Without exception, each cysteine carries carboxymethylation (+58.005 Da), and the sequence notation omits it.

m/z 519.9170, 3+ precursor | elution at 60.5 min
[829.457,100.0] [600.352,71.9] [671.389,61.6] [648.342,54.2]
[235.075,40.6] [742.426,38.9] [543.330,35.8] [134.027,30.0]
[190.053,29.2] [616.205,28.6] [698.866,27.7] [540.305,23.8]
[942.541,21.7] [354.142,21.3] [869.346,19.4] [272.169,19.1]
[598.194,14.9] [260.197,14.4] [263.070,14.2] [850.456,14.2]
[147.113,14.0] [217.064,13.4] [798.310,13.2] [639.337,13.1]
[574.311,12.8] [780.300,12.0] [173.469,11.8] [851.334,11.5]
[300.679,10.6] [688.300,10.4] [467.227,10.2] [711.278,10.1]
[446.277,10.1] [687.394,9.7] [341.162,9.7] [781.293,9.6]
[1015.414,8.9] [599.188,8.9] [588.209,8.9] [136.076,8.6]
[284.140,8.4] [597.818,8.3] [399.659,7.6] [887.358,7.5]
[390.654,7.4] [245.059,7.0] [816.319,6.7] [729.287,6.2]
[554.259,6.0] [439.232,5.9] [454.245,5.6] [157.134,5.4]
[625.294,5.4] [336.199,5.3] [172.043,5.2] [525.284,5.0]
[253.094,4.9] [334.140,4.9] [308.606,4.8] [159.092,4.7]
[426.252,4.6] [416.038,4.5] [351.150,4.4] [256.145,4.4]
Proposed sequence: CTTDHISAAGPWLK, 99%
Modifications: only the fixed ones | Mass error: -0.1 ppm | Matched intensity: 80% | Bonds covered: 13 of 13 | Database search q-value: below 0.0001 | Observed mass: 1556.729 Da | Residues whose order the peaks leave open: none
Peak annotations:
[829.457,100.0][y8+] [600.352,71.9][y5+] [671.389,61.6][y6+] [648.342,54.2][y12++]
[235.075,40.6][a2+] [742.426,38.9][y7+] [543.330,35.8][y4+] [134.027,30.0][a1+]
[190.053,29.2][?] [616.205,28.6][b5+] [698.866,27.7][y13++] [540.305,23.8][y10++]
[942.541,21.7][y9+] [354.142,21.3][internal TDH] [869.346,19.4][b8-H2O+] [272.169,19.1][y4++]
[598.194,14.9][b5-H2O+] [260.197,14.4][y2+] [263.070,14.2][b2+] [850.456,14.2][?]
[147.113,14.0][y1+] [217.064,13.4][?] [798.310,13.2][b7-H2O+] [639.337,13.1][y12-H2O++]
[574.311,12.8][?] [780.300,12.0][?] [173.469,11.8][?] [851.334,11.5][?]
[300.679,10.6][y5++] [688.300,10.4][?] [467.227,10.2][internal TDHI] [711.278,10.1][b6-H2O+]
[446.277,10.1][y3+] [687.394,9.7][?] [341.162,9.7][internal GPW] [781.293,9.6][?]
[1015.414,8.9][b10+] [599.188,8.9][?] [588.209,8.9][a5+] [136.076,8.6][?]
[284.140,8.4][internal PW] [597.818,8.3][y11++] [399.659,7.6][b7-H2O++] [887.358,7.5][b8+]
[390.654,7.4][?] [245.059,7.0][b2-H2O+] [816.319,6.7][b7+] [729.287,6.2][b6+]
[554.259,6.0][?] [439.232,5.9][?] [454.245,5.6][internal GPWL] [157.134,5.4][?]
[625.294,5.4][?] [336.199,5.3][y6++] [172.043,5.2][?] [525.284,5.0][?]
[253.094,4.9][internal DH] [334.140,4.9][?] [308.606,4.8][b5++] [159.092,4.7][immonium W]
[426.252,4.6][?] [416.038,4.5][?] [351.150,4.4][?] [256.145,4.4][internal PW-CO]

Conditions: The sample comes from Sus scrofa. Sample conditions: material: vocal fold; treatment: native (not decellularized). The protein sample was treated with trypsin for digestion. Which instrument? Orbitrap Fusion.